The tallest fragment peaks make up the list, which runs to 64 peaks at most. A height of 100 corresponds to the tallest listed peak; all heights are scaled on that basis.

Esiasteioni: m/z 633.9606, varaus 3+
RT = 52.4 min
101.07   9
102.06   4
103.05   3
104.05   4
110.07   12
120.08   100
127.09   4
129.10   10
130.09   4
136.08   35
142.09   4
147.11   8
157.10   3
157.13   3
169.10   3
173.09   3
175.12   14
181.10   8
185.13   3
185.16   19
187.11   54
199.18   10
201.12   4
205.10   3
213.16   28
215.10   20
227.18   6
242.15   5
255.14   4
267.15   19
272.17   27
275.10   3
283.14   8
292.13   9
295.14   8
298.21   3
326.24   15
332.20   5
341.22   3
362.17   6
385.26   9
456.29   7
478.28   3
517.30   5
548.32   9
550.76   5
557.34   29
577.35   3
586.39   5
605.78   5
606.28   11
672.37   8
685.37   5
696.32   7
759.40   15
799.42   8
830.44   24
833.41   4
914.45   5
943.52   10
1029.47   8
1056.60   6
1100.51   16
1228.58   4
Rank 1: DVFFYQADDNHYIPR 99%
Mods: none | Explained intensity: 58% | Taxon: Drosophila melanogaster | Observed mass: 1898.860 Da
Peaks accounted for: 101.07 [imm. Q], 110.07 [imm. H], 120.08 [imm. F], 136.08 [imm. Y], 175.12 [y1], 187.11 [a2], 215.10 [b2], 255.14 [y2-NH3], 267.15 [int. FF-CO], 272.17 [y2], 292.13 [int. YQ], 295.14 [int. FF], 362.17 [b3], 385.26 [y3], 548.32 [y4], 550.76 [y9++], 605.78 [y10-H2O++], 606.28 [y10-NH3++], 685.37 [y5], 696.32 [y11++], 799.42 [y6], 914.45 [y7], 1029.47 [y8], 1100.51 [y9], 1228.58 [y10]

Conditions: The sample is from Drosophila melanogaster. Sample conditions: strain: w1118; material: ovary; genotype: wild type (control); time: 3-5 days old; treatment: Nxf3 immunoprecipitation; extract: anti-Nxf3 immunoprecipitate, on-bead trypsin digest. The peptides result from digestion with trypsin. These are HCD spectra acquired on Q Exactive HF.